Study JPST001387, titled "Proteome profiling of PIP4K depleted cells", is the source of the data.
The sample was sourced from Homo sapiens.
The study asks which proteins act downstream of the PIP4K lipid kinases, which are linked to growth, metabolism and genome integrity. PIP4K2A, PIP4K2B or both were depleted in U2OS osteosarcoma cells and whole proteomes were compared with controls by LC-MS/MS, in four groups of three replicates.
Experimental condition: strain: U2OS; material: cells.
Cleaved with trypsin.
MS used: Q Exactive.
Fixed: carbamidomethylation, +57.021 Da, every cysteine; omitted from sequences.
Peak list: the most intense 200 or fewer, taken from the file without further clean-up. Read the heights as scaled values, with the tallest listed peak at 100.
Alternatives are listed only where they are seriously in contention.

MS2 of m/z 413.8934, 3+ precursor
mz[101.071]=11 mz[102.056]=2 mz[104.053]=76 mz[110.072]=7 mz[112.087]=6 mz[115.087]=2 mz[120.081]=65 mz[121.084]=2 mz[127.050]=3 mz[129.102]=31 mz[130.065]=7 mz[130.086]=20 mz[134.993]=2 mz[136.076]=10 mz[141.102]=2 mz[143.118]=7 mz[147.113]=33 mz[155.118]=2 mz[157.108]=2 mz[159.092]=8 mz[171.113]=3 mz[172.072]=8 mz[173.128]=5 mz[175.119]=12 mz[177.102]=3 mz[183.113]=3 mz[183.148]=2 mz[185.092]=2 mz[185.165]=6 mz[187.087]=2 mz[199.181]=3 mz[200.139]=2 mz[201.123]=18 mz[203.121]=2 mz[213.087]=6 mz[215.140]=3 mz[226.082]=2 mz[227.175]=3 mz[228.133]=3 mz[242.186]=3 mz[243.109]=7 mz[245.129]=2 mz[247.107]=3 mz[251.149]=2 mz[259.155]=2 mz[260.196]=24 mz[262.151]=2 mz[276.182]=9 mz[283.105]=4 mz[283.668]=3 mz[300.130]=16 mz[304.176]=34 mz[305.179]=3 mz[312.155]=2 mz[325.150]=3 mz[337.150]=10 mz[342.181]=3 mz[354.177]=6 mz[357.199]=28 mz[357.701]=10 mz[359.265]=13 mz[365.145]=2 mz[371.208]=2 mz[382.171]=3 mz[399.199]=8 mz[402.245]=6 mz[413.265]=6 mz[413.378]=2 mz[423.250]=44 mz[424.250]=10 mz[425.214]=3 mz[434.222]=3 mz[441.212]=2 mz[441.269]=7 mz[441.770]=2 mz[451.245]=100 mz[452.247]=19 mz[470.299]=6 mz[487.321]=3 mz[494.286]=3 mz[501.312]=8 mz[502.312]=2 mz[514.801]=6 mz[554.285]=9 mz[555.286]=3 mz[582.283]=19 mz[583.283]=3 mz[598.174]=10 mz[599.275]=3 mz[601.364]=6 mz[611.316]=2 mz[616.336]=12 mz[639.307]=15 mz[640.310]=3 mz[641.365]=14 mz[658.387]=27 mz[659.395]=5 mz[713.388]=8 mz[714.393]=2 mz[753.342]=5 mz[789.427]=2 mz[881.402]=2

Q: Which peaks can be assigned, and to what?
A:
101.071	imm(Q)
104.053	imm(M)
112.087	imm(R-NH3)
120.081	imm(F)
121.084	imm(F) isotope
129.102	y1-H2O
130.086	y1-NH3
147.113	y1
172.072	internal GN
200.139	internal QV-CO
228.133	internal QV
242.186	y2-H2O
243.109	internal NQ
260.196	y2
276.182	a2
300.130	internal GNQ
304.176	b2
305.179	b2 isotope
359.265	y3
399.199	internal GNQV
423.250	a3
424.250	a3 isotope
434.222	b3-NH3
441.212	b7++
451.245	b3
452.247	b3 isotope
470.299	y4-NH3
487.321	y4
554.285	a4
555.286	a4 isotope
582.283	b4
583.283	b4 isotope
601.364	y5
639.307	b5
640.310	b5 isotope
641.365	y6-NH3
658.387	y6
659.395	y6 isotope
753.342	b6
789.427	y7
881.402	b7

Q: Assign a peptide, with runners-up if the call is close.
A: RFFMGNQVLK
How sure: 99%

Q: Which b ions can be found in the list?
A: b2, b3, b4, b5, b6 and b7.

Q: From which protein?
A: X-ray repair cross-complementing protein 5 (XRCC5, P13010), residues 354 to 363.